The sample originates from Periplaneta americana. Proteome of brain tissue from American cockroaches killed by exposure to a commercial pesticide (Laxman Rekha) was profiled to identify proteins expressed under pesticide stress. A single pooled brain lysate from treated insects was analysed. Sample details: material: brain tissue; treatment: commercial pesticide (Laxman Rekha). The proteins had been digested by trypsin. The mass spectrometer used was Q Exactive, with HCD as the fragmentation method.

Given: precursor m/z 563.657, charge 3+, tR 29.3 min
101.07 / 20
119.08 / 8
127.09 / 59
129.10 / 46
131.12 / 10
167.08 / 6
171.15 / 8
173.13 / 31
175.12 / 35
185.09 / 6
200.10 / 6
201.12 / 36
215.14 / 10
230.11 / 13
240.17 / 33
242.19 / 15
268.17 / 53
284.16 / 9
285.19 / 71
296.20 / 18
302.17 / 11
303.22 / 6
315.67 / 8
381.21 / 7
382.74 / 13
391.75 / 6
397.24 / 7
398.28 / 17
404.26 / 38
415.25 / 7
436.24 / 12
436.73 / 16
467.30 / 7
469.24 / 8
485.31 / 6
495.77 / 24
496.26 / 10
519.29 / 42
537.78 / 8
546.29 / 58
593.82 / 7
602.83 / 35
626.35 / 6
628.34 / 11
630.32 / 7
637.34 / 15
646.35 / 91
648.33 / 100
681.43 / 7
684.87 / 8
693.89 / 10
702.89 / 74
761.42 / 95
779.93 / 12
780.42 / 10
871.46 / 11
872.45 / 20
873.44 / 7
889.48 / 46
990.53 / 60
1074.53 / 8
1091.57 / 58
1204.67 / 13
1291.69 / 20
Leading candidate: LK(+43.01)ISLTTQLEDTKR [likely, 80%] / (+43.01)-LKISLTTQLEDTKR [long shot, 10%]
Protein's organism: Periplaneta americana
Assignments, taking the likeliest candidate: 648.33 = y5, 761.42 = y6, 646.35 = y11++, 702.89 = y12++, 285.19 = b2, 990.53 = y8, 1091.57 = y9, 546.29 = y9++, 268.17 = b2-NH3, 889.48 = y7, 519.29 = y4, 404.26 = y3, 201.12 = internal IS, 175.12 = y1, 602.83 = y10++, 173.13 = internal IS-CO, 495.77 = y8++, 872.45 = y7-NH3, 101.07 = immonium Q, 1291.69 = y11, 398.28 = b3, 436.73 = y7-NH3++, 637.34 = y11-H2O++, 230.11 = internal TQ, 1204.67 = y10, 436.24 = y7-H2O++, 779.93 = y13-NH3++, 302.17 = internal SLT, 871.46 = y7-H2O, 215.14 = internal LT, 693.89 = b12++, 284.16 = internal SLT-H2O, 537.78 = y9-NH3++, 315.67 = y5-H2O++, 684.87 = b12-H2O++, 593.82 = y10-H2O++, 630.32 = y5-H2O, 415.25 = internal ISLT, 381.21 = y6++, 681.43 = b6-H2O, 467.30 = b4-H2O, 391.75 = b7-H2O++, 303.22 = y2, 485.31 = b4